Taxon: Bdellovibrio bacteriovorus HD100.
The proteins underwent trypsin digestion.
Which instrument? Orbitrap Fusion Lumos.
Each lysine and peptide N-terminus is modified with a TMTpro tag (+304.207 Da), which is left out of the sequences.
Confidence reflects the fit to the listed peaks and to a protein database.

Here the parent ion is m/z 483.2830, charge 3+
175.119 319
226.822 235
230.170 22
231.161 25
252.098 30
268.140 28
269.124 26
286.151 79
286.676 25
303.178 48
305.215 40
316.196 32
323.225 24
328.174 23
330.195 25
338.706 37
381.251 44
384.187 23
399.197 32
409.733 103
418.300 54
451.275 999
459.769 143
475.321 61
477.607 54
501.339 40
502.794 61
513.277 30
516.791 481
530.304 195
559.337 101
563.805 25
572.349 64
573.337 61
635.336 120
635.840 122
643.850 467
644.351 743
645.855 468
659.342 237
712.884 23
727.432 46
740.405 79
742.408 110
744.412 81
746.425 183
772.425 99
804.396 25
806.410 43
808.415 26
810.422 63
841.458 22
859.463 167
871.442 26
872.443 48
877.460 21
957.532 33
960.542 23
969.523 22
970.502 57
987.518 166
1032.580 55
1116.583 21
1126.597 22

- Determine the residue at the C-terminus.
  R (arginine).

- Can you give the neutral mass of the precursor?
  That works out to 1446.827 Da: (m/z − 1.00728) × 3.

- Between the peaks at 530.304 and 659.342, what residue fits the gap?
  Gap: 129.038 | Match: glutamate (E) | Residue mass: 129.043

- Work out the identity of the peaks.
  - y_1+, 175.12
- y_2+, 303.18
- y_4+, 530.30
- y_5+, 659.34
- y_6+, 772.43
- y_7+, 859.46
- y_8+, 987.52
- b_1++, 231.16
- b_3++, 338.71
- b_5++, 459.77
- b_6+, 1032.58
- b_6++, 516.79
- b_7++, 573.34
- y_2-NH3+, 286.15
- y_4-NH3+, 513.28
- y_7-H2O+, 841.46
- y_8-NH3+, 970.50
- b_2-NH3+, 572.35
- b_2-NH3++, 286.68
- b_3-NH3++, 330.20
- precursor-NH3+++, 477.61
- intact tag, 305.22

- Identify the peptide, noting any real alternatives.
  RQSLENIQR
Match probability: 99%
Also possible: nothing close